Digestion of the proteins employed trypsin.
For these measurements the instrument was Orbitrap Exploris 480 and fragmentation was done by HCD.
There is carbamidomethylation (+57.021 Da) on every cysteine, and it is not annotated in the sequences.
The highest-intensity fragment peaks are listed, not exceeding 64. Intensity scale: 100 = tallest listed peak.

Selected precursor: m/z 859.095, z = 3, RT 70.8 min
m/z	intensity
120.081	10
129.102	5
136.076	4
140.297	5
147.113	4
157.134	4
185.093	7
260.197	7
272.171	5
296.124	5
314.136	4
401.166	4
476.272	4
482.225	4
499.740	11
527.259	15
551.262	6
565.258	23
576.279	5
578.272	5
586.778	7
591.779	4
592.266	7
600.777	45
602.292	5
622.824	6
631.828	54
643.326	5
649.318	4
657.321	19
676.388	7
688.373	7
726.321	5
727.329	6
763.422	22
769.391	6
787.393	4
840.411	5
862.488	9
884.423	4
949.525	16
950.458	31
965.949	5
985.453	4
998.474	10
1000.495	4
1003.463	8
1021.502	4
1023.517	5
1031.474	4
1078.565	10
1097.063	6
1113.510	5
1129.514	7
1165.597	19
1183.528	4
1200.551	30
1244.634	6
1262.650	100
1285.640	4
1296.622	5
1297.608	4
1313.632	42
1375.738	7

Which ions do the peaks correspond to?
y1 +K 147.113, y2 +L 260.197, y4 +TD 476.272, y6 +SL 676.388, y7 +S 763.422, y8 +V 862.488, y9 +S 949.525, y10 +E 1078.565, y11 +S 1165.597, y12 +P 1262.650, y12²⁺ 631.828, y13 +L 1375.738, y13²⁺ 688.373, b7 884.423, b8 +N 998.474, b8²⁺ 499.740, b9 +M 1129.514, b9²⁺ 565.258, b10 +A 1200.551, b10²⁺ 600.777, b11 +L 1313.632, b11²⁺ 657.321, b17²⁺ 950.458, y1-H2O 129.102, y12-H2O 1244.634, y12-H2O²⁺ 622.824, b10-NH3 1183.528, b10-H2O²⁺ 591.779, b10-NH3²⁺ 592.266, b18-NH3²⁺ 985.453, a11 1285.640, int PS 185.093, int PSE-H2O 296.124, int PSE 314.136, int PSES 401.166, imm. F 120.081

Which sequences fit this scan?
KHNLFEDNMALPSESVSSLTDLK (high)